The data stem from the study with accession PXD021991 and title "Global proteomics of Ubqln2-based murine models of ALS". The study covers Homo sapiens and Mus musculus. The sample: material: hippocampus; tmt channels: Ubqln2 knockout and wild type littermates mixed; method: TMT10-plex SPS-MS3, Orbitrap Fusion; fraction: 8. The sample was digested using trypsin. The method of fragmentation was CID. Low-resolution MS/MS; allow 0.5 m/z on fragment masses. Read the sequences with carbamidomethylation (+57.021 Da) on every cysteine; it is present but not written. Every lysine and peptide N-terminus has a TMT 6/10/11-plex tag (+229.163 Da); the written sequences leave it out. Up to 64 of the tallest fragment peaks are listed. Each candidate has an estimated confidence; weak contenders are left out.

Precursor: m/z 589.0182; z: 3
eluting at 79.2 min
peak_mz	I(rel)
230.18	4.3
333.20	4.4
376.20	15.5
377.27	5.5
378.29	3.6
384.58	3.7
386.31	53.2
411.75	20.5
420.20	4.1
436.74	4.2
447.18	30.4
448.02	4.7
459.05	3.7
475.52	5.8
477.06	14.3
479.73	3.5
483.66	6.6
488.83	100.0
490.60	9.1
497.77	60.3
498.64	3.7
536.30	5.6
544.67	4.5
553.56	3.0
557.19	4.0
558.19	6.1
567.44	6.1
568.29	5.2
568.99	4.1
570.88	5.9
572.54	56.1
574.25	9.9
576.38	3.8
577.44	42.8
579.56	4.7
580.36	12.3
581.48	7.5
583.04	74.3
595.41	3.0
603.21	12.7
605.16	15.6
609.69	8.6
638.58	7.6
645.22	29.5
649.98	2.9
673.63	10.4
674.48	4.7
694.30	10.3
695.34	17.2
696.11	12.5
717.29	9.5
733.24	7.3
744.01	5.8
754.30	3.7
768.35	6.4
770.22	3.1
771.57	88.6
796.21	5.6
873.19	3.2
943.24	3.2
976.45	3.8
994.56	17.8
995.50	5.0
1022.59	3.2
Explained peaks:
376.20  y1
603.21  y3
771.57  y5
386.31  y5++
436.74  y6++
536.30  y8++
595.41  b3
694.30  b4
411.75  b5++
447.18  b6++
994.56  b7
497.77  b7++
695.34  b11++
488.83  b7-H2O++
583.04  precursor-H2O+++
377.27  y1 iso1
995.50  b7 iso1
Ranking:
#1 DHLVQATPANLK (firm, 99%)
Elemental formula: C73[13C]8H135N19[15N]2O22 | Intensity explained: 57% | Bond coverage: 7 of 11 | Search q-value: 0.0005 | Species: Mus musculus | Neutral mass: 1764.033 Da